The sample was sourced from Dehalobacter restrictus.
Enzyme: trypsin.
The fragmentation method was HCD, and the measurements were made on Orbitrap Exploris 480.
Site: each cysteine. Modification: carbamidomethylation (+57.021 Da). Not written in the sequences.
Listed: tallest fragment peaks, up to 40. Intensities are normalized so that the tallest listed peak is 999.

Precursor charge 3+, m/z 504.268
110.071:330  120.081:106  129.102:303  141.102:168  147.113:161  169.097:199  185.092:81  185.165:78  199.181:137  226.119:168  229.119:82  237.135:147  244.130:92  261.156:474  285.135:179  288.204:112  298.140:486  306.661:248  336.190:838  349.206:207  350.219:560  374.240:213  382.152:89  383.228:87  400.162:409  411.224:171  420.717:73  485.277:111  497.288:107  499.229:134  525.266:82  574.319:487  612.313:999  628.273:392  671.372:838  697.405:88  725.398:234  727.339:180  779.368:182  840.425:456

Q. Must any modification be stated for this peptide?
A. No.

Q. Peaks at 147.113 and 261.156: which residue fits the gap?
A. Spacing 114.043 -> asparagine (N), residue mass 114.043.

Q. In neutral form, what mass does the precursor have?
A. Take the m/z, subtract 1.00728, multiply what remains by 3, and you get 1509.782 Da.

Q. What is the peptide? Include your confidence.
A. IVHFDIDPAEINK
Match confidence: 0.99

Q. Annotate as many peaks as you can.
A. 110.071 [H immonium], 120.081 [F immonium], 129.102 [y_1-H2O], 141.102 [internal PA-CO], 147.113 [y_1], 169.097 [internal PA], 185.165 [a_2], 229.119 [internal DI], 237.135 [internal VH], 244.130 [y_2-NH3], 261.156 [y_2], 285.135 [internal HF], 298.140 [internal PAE], 306.661 [b_5^2], 336.190 [y_6^2], 350.219 [b_3], 374.240 [y_3], 400.162 [internal HFD], 411.224 [internal PAEI], 420.717 [b_7^2], 485.277 [y_4-H2O], 497.288 [b_4], 499.229 [internal VHFD], 525.266 [internal PAEIN], 574.319 [y_5], 612.313 [b_5], 671.372 [y_6], 697.405 [a_6], 725.398 [b_6], 840.425 [b_7]

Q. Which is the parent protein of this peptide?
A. Acetolactate synthase (ilvB, A0A857DJ58), residues 296 to 308.

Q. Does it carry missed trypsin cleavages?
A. No missed sites.

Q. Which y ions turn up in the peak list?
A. y1, y2, y3, y5 and y6.

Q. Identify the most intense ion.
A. The peak at m/z 612.313 belongs to b_5, i.e. the first 5 residues (IVHFD), charge 1+.